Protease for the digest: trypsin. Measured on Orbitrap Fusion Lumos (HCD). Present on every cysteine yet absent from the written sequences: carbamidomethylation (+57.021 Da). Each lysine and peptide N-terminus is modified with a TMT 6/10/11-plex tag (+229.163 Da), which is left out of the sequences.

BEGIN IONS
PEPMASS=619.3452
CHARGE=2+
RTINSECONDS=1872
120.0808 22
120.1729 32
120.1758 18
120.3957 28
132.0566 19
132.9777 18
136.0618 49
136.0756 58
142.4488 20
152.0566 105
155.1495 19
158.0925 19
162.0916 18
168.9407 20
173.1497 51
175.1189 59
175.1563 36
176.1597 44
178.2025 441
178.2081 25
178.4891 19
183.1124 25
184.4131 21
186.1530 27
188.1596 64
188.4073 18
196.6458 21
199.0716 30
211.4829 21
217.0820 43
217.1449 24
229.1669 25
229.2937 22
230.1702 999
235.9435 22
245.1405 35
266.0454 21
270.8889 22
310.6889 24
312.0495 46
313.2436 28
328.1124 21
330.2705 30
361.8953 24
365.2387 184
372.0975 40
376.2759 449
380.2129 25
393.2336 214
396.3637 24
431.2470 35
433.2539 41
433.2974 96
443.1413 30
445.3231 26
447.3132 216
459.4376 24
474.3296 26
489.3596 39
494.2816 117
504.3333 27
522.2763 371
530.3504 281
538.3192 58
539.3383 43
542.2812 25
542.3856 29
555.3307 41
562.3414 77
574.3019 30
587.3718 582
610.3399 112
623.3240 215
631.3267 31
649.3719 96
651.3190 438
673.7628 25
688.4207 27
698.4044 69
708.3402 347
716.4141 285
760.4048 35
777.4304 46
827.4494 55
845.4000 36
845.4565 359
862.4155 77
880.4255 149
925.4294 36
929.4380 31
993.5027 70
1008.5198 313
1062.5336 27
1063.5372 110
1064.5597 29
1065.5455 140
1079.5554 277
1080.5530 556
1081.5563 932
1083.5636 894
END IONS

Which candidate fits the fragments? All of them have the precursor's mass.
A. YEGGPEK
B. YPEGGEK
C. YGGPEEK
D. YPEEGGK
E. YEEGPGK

E

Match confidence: 99%
Fragment ions: 230.17: intact tag; 587.37: y4; 376.28: y1; 651.32: b3; 522.28: b2; 845.46: y6; 708.34: b4; 716.41: y5; 530.35: y3; 623.32: a3; 393.23: b1; 365.24: a1; 494.28: a2; 610.34: precursor-H2O^2+; 433.30: y2; 862.42: b6; 698.40: y5-H2O; 136.08: imm. Y; 827.45: y6-H2O